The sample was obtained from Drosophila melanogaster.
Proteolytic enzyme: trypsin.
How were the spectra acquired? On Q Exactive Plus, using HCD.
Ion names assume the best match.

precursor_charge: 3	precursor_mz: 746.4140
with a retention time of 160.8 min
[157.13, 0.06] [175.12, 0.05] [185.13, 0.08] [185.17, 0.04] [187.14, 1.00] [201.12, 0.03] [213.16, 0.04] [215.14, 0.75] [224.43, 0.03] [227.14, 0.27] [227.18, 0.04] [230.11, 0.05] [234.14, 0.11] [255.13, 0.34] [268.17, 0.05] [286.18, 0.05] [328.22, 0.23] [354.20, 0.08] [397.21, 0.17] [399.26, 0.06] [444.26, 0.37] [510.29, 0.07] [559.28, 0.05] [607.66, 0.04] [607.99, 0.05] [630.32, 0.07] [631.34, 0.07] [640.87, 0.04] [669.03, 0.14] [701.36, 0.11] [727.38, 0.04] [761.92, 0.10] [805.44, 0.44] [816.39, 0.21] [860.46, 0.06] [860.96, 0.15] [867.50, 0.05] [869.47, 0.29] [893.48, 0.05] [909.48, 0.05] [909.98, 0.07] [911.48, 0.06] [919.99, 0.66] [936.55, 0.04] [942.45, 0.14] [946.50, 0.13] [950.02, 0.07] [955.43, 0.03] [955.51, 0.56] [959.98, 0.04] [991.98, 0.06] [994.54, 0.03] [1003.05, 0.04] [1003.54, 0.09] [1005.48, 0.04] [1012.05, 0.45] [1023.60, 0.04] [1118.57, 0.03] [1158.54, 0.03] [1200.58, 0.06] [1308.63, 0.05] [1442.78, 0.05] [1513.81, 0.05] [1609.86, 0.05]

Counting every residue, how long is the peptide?
Its length is 20 residues.

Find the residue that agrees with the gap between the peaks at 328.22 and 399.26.
For a gap of 71.04, the match is alanine (A), with residue mass 71.04.

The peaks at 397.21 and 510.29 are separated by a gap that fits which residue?
That is a gap of 113.08, so it matches leucine or isoleucine (L/I) (residue mass 113.08).

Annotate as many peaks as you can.
234.14 [y2 +SK]; 397.21 [y3 +Y]; 510.29 [y4 +I]; 867.50 [y7 +PFL]; 1023.60 [y8 +R]; 640.87 [y11 2+ +SAV]; 761.92 [y13 2+ +NQ]; 1609.86 [y14 +S]; 805.44 [y14 2+]; 869.47 [y15 2+ +Q]; 919.99 [y16 2+ +T]; 955.51 [y17 2+ +A]; 1012.05 [y18 2+ +L]; 215.14 [b2 +TL]; 328.22 [b3 +L]; 399.26 [b4 +A]; 860.46 [y15-H2O 2+]; 860.96 [y15-NH3 2+]; 911.48 [y16-NH3 2+]; 946.50 [y17-H2O 2+]; 1003.05 [y18-H2O 2+]; 1003.54 [y18-NH3 2+]; 187.14 [a2]; 157.13 [LA-CO internal]; 185.13 [LA internal]; 227.18 [LL internal]; 230.11 [TQ internal]; 268.17 [LAT-H2O internal]; 286.18 [LAT internal]

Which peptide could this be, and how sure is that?
1) TLLATQSNQSAVRPFLIYSK (prob. 0.99)

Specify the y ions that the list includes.
y2, y3, y4, y7, y8, y11, y13, y14, y15, y16, y17 and y18.

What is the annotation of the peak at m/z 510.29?
The signal at m/z 510.29 corresponds to y4, namely the last 4 residues (IYSK), charge 1+.

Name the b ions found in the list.
b2, b3 and b4.